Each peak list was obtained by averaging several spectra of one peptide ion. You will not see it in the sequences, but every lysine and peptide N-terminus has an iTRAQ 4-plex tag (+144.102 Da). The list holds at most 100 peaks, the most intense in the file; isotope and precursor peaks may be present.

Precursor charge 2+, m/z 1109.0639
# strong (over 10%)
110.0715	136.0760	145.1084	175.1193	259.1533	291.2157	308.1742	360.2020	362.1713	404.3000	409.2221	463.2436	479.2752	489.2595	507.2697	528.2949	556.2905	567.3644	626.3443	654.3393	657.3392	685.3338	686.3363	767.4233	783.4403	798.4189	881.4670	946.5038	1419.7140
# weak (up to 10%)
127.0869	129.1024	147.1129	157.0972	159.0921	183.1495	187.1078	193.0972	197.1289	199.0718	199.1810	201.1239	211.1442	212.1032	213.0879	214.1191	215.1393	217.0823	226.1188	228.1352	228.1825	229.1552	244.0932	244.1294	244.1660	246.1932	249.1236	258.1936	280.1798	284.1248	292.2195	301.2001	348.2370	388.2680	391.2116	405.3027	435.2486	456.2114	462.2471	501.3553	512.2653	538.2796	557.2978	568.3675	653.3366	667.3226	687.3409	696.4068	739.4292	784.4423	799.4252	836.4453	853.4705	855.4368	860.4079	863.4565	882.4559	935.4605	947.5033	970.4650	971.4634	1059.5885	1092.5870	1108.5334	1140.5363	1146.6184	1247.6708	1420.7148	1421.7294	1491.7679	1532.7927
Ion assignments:
136.0760,immonium Y
145.1084,intact tag
280.1798,a1
291.2157,y1
292.2195,y1 13C
308.1742,b1
391.2116,b2-18
404.3000,y2
405.3027,y2 13C
409.2221,b2
528.2949,a3
538.2796,b3-18
556.2905,b3
557.2978,b3 13C
567.3644,y3
568.3675,y3 13C
657.3392,a4
667.3226,b4-18
685.3338,b4
686.3363,b4 13C
687.3409,b4 13C2
696.4068,y4
783.4403,y5
784.4423,y5 13C
798.4189,b5
799.4252,b5 13C
855.4368,b6
946.5038,y6
947.5033,y6 13C
970.4650,b7
971.4634,b7 13C
1059.5885,y7
1140.5363,b9-18
1146.6184,y8
1247.6708,y9
1419.7140,y11
1420.7148,y11 13C
1421.7294,y11 13C2
1532.7927,y12
Top hit: YTFEIGDTSLYSEYIK [firm]
Mods: only the fixed ones
Calculated monoisotopic mass: 2216.1133 Da
Bonds covered: 15 of 15
Residues whose order the peaks leave open: none

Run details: Sample origin: Plasmodium falciparum. Fragmentation | HCD.